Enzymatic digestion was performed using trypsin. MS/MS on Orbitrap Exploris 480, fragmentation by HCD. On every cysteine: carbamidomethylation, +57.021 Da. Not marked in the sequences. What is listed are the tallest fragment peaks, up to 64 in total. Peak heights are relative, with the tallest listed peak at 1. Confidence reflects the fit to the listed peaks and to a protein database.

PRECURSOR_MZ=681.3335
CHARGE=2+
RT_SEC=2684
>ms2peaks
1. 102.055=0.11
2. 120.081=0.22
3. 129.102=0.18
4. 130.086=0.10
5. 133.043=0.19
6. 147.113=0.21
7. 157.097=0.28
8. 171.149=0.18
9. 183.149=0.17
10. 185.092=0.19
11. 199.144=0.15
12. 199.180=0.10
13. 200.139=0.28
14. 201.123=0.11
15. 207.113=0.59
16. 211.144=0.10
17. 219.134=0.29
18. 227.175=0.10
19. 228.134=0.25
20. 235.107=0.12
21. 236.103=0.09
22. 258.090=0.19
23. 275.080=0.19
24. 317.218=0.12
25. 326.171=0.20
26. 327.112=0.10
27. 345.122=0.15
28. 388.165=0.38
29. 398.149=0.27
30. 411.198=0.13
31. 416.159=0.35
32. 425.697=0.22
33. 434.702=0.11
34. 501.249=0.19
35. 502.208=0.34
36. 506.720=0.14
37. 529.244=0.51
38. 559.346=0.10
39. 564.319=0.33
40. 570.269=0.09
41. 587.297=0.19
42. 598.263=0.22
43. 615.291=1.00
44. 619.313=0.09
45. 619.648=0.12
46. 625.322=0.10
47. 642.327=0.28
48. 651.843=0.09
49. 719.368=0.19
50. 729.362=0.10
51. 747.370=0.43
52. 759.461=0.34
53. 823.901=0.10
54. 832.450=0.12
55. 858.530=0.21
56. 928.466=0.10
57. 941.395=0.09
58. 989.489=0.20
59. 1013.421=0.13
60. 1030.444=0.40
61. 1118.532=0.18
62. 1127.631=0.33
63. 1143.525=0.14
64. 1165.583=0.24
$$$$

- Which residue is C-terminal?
  S = serine.

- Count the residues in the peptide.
  Residues: 12.

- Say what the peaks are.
  y2+ +LS (219.13); y7+ (747.37); b2+ +NL (228.13); b3+ +C (388.17); b4+ +N (502.21); b5+ +I (615.29); b9+ (1030.44); b10+ +L (1143.53); y2-H2O+ (201.12); y7-H2O+ (729.36); b5-NH3+ (598.26); b8-H2O+ (941.40); b9-NH3+ (1013.42); a2+ (200.14); a5+ (587.30); int PCS-H2O (327.11); int PCS (345.12); int PCSA (416.16); int LCNI (501.25); int PCSAL (529.24); int PCSALL (642.33); Imm-C(cam) (133.04)

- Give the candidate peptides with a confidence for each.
  NLCNIPCSALLS
Conf.: near certain
Alternatives: n/a

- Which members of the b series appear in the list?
  b2, b3, b4, b5, b9 and b10.

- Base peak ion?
  It is b5+ at m/z 615.291: the first 5 residues (NLCNI), charge 1+.

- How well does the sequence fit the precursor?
  Compared with the calculated m/z (681.3312), the error amounts to +3.3 ppm.